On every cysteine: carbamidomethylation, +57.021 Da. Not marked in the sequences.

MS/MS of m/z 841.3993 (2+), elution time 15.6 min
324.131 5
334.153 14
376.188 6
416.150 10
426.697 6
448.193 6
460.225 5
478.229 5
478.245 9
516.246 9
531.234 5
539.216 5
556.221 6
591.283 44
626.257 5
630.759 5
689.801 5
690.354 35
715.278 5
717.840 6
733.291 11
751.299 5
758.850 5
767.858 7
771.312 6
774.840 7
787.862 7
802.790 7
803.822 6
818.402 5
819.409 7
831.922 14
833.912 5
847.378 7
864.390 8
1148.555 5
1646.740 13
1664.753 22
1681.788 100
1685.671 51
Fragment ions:
- y3, 376.188
- y5, 591.283
- y6, 690.354
- y7, 818.402
- y13++, 767.858
- b2, 334.153
- b3, 448.193
- b6, 751.299
- b7, 864.390
- y13-H2O++, 758.850
- b6-H2O, 733.291
- b7-NH3, 847.378
- parent, 1681.788
Interpretation: FWNSSELQVNTNSR
Chance of being right: 99%
Mods: none
Chemical formula: C72H108N22O25
Calculated monoisotopic mass: 1680.7856 Da
Precursor error: -0.9 ppm
Bond coverage: 8 of 13
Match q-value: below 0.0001
From protein: Efficient mitochondria targeting-associated protein 19 (EMA19, Q12155)
Protein positions: 85-98
Neutral mass: 1680.784 Da
Residues the ladder does not order: S4-E6, N10-T11, N12-R14

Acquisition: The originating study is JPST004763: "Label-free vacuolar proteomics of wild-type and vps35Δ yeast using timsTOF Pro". The biological material was derived from Saccharomyces cerevisiae. Isolated vacuoles digested with the iST kit; label-free DDA-PASEF on a timsTOF Pro; searched against UniProt yeast with PEAKS Studio X at 1% FDR. Recorded for this sample: strain: BY4741; material: isolated vacuoles; genotype: vps35 deletion; time: stationary phase. The digest was prepared with trypsin. What were the spectra measured on? timsTOF Pro.